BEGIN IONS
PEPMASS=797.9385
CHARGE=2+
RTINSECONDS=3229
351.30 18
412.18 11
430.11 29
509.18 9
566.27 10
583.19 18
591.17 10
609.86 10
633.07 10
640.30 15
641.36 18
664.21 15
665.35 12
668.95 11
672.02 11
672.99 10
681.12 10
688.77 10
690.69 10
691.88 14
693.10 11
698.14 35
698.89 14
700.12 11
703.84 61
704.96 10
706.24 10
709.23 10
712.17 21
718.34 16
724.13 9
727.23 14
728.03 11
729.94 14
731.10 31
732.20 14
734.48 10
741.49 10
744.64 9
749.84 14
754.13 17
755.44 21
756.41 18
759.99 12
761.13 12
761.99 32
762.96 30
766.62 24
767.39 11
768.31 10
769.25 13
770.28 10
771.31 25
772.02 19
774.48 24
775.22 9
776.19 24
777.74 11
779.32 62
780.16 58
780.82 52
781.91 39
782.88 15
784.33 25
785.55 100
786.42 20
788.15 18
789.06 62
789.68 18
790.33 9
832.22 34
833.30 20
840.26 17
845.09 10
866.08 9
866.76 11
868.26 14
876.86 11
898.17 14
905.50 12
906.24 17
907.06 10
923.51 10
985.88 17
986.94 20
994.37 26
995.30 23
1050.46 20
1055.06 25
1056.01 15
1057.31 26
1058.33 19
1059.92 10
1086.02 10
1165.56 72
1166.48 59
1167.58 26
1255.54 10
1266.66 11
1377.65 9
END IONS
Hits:
1. AEQTPEALDPIIVAK (confidence 0.99)
Modified residues: none
Elemental formula: C71H119N17O24
Calculated mass: 1593.8614 Da
Error: +0.7 ppm
Backbone bonds with an ion: 7 of 14
Measured neutral mass: 1593.862 Da
Interpreted peaks: y6 at 640.30, y7 +D at 755.44, y11 at 1165.56, y12 +T at 1266.66, y13^2 +Q at 698.14, b7 at 727.23, b8 +L at 840.26, b13 at 1377.65, b5-18 at 509.18, b7-18 at 709.23, b4-18 or y4-18 at 412.18, b4 or y4 at 430.11, prec-18^2 at 789.06, y11+i at 1166.48

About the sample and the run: Digest: trypsin. Fragmentation mode: CID. Expect fragment mass errors of up to 0.5 m/z.